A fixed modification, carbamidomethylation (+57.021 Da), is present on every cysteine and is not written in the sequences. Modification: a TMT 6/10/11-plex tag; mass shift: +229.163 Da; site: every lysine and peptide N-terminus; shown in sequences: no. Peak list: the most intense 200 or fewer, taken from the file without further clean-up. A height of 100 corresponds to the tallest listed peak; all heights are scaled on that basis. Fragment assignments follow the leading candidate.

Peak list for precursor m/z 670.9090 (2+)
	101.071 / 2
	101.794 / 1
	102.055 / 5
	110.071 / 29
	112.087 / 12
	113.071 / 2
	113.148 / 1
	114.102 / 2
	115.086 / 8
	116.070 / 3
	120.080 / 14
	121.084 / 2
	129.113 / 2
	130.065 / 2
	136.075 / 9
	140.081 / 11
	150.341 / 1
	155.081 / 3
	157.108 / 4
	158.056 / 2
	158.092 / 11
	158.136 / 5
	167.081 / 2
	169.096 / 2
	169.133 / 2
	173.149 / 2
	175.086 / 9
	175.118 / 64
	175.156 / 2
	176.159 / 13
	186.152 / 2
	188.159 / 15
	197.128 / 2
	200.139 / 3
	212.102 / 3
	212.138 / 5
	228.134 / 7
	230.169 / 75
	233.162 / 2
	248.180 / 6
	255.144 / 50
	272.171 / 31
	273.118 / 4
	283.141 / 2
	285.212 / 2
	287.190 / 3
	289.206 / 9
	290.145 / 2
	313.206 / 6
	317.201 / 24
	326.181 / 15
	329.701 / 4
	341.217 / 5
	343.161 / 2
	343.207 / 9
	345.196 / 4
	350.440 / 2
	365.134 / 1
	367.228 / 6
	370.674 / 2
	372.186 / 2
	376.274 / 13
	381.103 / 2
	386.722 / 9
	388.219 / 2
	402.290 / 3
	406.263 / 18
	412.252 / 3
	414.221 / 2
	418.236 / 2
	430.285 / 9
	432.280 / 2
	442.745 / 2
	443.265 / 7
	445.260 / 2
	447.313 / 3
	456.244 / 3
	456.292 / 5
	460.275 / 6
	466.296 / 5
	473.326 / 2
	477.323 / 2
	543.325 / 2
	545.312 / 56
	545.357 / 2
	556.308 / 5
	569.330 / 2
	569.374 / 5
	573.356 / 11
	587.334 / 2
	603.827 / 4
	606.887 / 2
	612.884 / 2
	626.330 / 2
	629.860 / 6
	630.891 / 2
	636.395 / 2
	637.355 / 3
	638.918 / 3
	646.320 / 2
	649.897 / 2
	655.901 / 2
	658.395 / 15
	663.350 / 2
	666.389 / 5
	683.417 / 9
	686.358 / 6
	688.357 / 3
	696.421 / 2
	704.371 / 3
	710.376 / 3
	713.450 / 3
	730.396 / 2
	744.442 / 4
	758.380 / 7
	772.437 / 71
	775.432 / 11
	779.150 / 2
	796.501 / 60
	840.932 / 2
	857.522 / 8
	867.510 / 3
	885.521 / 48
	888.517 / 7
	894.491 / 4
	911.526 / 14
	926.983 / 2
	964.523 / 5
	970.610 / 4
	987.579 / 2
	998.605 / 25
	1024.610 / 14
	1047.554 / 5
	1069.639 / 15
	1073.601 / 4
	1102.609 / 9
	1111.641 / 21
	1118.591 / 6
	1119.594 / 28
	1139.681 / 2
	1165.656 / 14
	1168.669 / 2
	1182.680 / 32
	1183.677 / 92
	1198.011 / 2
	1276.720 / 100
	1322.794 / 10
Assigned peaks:
112.09 → R-17 immonium
129.11 → R immonium
157.11 → y1-18
158.09 → y1-17
169.10 → AP internal
175.12 → y1
200.14 → LN-28 internal
228.13 → LN internal
230.17 → cleaved tag
255.14 → y2-17
272.17 → y2
289.21 → a1
317.20 → b1
326.18 → y3-17
341.22 → LNL internal
343.16 → DLN internal
343.21 → y3
402.29 → a2
412.25 → NLLA internal
430.29 → b2
456.24 → LDLN internal
456.29 → y4
545.31 → b3
569.37 → y5
658.40 → b4
666.39 → y6-17
683.42 → y6
744.44 → a5
772.44 → b5
796.50 → y7
857.52 → a6
867.51 → b6-18
885.52 → b6
911.53 → y8
970.61 → a7
998.61 → b7
1024.61 → y9
1069.64 → b8
Possible identities:
1. SLDLNLLAPR: almost certain
Elemental formula: C57[13C]4H106N15[15N]O17
Precursor mass error: +0.6 ppm
Explained intensity: 49%
Protein match: Dynamin N-terminal domain-containing protein (NEMVEDRAFT_v1g171246, A7SJH7)
Measured neutral mass: 1339.803 Da
Order not fixed by the main ion series: none

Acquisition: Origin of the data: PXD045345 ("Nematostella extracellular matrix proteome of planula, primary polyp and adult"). Species: Nematostella vectensis. Sample details: material: decellularized mesoglea (extracellular matrix). Proteins were cut into peptides with trypsin. The instrument was Q Exactive.